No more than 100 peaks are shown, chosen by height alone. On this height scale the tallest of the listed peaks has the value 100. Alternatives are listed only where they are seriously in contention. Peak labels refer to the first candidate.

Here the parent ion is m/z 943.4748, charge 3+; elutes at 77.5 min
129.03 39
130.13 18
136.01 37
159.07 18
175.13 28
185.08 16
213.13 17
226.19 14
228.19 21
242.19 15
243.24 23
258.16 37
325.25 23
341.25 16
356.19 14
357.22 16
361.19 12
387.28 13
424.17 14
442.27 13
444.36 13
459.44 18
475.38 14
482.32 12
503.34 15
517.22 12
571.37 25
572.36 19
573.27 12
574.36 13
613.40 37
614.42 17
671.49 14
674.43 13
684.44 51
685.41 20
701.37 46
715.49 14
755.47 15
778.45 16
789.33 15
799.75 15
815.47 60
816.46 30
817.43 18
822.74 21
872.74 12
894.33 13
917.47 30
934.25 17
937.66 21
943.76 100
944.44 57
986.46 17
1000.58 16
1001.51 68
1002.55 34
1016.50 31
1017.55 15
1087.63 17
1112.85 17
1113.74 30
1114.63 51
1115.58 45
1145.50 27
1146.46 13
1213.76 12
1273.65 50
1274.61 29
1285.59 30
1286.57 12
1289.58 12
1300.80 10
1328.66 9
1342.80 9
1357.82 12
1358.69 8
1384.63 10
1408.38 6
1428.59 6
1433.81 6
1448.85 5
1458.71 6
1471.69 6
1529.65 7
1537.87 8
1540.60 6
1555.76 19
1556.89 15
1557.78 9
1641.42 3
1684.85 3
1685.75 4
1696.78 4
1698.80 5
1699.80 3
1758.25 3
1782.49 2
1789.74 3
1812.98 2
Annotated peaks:
mz,ion
175.13,y1
387.28,y3
613.40,y5
684.44,y6
815.47,y7
1001.51,y8
1114.63,y9
1213.76,y10
1300.80,y11
1357.82,y12
1458.71,y13
1555.76,y14
778.45,y14++
1812.98,y16
517.22,b4
574.36,b5
789.33,b7
917.47,b8
459.44,b8++
1016.50,b9
1145.50,b10
1273.65,b11
1471.69,b13
1537.87,y14-H2O
226.19,b2-H2O
1696.78,b16-H2O
937.66,precursor-H2O+++
159.07,W immonium
614.42,y5 iso1
685.41,y6 iso1
816.46,y7 iso1
1002.55,y8 iso1
1017.55,b9 iso1
1115.58,y9 iso1
1146.46,b10 iso1
1274.61,b11 iso1
1358.69,y12 iso1
1556.89,y14 iso1
Top candidate: SRWSGSQQVEQPTGSVLWMAPEVIR
Probability correct: 0.99
Chemical formula: C124H194N36O38S; Error: -1.8 ppm; Explained intensity: 46%; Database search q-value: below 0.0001; Species: Homo sapiens; Precursor neutral mass: 2827.403 Da; Residues the ladder does not order: S1-S4, S6-Q7, P21-E22, V23-I24

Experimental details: The material is from Homo sapiens. Sample conditions: strain: HEK; material: cell lysate; extract: GFP-Trap immunoprecipitation, on-bead trypsin/LysC digest; time: 2 days after transfection. Enzymatic digestion was performed using trypsin. Acquisition details: instrument Orbitrap Fusion, fragmentation HCD. Fragment m/z values are accurate only to about 0.5.